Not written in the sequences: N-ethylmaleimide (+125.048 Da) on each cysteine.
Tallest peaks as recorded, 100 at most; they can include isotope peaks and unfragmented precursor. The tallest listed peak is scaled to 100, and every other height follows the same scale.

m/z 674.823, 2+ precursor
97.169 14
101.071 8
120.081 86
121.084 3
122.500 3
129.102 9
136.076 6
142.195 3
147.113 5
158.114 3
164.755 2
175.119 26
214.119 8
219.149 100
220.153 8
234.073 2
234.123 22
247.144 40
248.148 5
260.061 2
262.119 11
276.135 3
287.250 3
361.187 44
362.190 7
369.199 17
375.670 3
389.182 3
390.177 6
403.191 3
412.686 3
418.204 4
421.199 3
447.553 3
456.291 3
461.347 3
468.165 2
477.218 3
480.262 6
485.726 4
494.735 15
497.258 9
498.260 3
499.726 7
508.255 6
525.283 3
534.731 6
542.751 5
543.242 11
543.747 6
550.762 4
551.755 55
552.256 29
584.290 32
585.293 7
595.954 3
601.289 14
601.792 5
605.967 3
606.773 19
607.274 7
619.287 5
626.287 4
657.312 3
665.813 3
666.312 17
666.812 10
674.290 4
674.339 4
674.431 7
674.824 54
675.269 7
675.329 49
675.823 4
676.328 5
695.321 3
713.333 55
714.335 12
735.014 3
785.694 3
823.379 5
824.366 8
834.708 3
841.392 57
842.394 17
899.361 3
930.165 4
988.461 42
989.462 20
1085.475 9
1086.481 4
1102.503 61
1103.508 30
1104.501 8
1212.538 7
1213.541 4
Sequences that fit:
1. FVNFQESQGHR (prob. 99%)
Formula: C59H85N19O18 | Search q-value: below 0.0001 | Precursor neutral mass: 1347.631 Da | Residues whose order the peaks leave open: G9-H10
Matched peaks:
m/z 175.119: y1 +R
m/z 369.199: y3 +GH
m/z 497.258: y4 +Q
m/z 584.290: y5 +S
m/z 713.333: y6 +E
m/z 841.392: y7 +Q
m/z 421.199: y7(2+)
m/z 988.461: y8 +F
m/z 494.735: y8(2+)
m/z 1102.503: y9 +N
m/z 551.755: y9(2+)
m/z 601.289: y10(2+) +V
m/z 247.144: b2 +FV
m/z 361.187: b3 +N
m/z 508.255: b4 +F
m/z 695.321: y6-H2O
m/z 823.379: y7-H2O
m/z 824.366: y7-NH3
m/z 412.686: y7-NH3(2+)
m/z 485.726: y8-H2O(2+)
m/z 1085.475: y9-NH3
m/z 542.751: y9-H2O(2+)
m/z 543.242: y9-NH3(2+)
m/z 619.287: b5-NH3
m/z 219.149: a2
m/z 480.262: a4
m/z 665.813: p-H2O(2+)
m/z 666.312: p-NH3(2+)
m/z 674.824: p(2+)
m/z 214.119: int. VN
m/z 234.123: int. NF-CO
m/z 262.119: int. NF
m/z 276.135: int. FQ
m/z 390.177: int. NFQ
m/z 101.071: imm Q
m/z 120.081: imm F
m/z 121.084: imm F iso1
m/z 220.153: a2 iso1
m/z 248.148: b2 iso1
m/z 362.190: b3 iso1
m/z 498.260: y4 iso1
m/z 543.747: y9-NH3(2+) iso1
m/z 552.256: y9(2+) iso1
m/z 585.293: y5 iso1
m/z 601.792: y10(2+) iso1
m/z 666.812: p-NH3(2+) iso1
m/z 675.329: p(2+) iso1
m/z 714.335: y6 iso1
m/z 842.394: y7 iso1
m/z 989.462: y8 iso1
m/z 1086.481: y9-NH3 iso1
m/z 1103.508: y9 iso1

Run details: Origin (species): Drosophila melanogaster. Sample details: strain: S2R+; material: cells; genotype: control knockdown (lacZ dsRNA). Cleaved with trypsin. The instrument was Q Exactive Plus, and the fragmentation method was HCD.